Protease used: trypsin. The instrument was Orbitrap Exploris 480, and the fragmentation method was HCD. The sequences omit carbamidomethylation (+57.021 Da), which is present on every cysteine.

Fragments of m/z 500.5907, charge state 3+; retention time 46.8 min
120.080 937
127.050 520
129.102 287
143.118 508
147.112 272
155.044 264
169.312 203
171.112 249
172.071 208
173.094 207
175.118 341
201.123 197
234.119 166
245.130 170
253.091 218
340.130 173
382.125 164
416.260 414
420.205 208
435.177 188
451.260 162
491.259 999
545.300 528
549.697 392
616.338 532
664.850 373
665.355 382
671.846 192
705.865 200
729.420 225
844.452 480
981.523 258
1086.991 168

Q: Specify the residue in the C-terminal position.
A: It is arginine (R).

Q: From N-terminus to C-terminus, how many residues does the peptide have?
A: A total of 13 residues.

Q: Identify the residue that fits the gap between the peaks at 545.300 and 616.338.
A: Observed difference: 71.038. Matching residue: alanine (A). Residue mass: 71.037.

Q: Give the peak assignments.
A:
175.12 → y1
416.26 → y3
545.30 → y4
616.34 → y5
729.42 → y6
844.45 → y7
491.26 → y8²⁺
664.85 → y11²⁺
172.07 → b2
155.04 → b2-NH3
201.12 → SL internal
253.09 → HD internal
120.08 → immonium F
665.36 → y11²⁺+i

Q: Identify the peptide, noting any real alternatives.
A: GNFSLHDLAEQLR (firm)

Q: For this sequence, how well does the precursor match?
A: Referenced to the computed m/z of 500.5916, the error is -1.7 ppm.

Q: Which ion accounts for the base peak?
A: mz=491.259; ion=y8²⁺; description=the last 8 residues (HDLAEQLR), charge 2+

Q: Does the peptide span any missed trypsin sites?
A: The peptide contains none.

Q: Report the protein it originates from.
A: Probable 2-oxoadipate dehydrogenase complex component E1 homolog (ogdh-2, Q23629), residues 101 to 113.